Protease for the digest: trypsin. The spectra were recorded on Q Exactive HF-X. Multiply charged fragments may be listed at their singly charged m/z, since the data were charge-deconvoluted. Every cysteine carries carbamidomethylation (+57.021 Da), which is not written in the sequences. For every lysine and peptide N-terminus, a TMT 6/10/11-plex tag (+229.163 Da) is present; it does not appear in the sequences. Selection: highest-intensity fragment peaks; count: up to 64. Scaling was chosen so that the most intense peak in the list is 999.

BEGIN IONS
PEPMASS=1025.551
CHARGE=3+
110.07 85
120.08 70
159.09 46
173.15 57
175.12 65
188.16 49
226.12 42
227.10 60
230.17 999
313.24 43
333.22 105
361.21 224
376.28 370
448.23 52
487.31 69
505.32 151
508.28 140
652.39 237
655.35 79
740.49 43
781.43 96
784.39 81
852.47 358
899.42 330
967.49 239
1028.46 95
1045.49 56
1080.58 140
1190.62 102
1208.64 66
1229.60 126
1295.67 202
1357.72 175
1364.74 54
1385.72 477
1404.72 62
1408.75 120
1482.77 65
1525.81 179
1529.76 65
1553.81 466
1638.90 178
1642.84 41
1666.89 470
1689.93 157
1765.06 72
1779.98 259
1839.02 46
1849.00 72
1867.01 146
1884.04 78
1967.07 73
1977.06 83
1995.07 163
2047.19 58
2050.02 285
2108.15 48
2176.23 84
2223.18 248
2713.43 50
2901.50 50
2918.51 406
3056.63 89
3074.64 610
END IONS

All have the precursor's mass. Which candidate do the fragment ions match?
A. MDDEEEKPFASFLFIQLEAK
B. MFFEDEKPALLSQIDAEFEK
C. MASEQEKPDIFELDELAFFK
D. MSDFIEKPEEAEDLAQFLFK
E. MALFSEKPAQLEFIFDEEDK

B. Number of matched b and y ions: 3 for A, 29 for B, 4 for C, 3 for D and 4 for E.

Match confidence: high, 99%
Matched peaks: 120.08: Imm-F | 230.17: cleaved tag | 333.22: a1 | 361.21: b1 | 376.28: y1 | 487.31: y2-H2O | 505.32: y2 | 508.28: b2 | 652.39: y3 | 655.35: b3 | 781.43: y4 | 784.39: b4 | 852.47: y5 | 899.42: b5 | 967.49: y6 | 1028.46: b6 | 1080.58: y7 | 1190.62: y8-H2O | 1208.64: y8 | 1295.67: y9 | 1357.72: y19^2 | 1385.72: b7 | 1408.75: y10 | 1482.77: b8 | 1525.81: a9 | 1553.81: b9 | 1638.90: a10 | 1666.89: b10 | 1689.93: y13 | 1779.98: b11 | 1839.02: a12 | 1849.00: b12-H2O | 1867.01: b12 | 1967.07: a13 | 1977.06: b13-H2O | 1995.07: b13 | 2047.19: y14 | 2108.15: b14 | 2176.23: y15 | 2223.18: b15 | 3074.64: precursor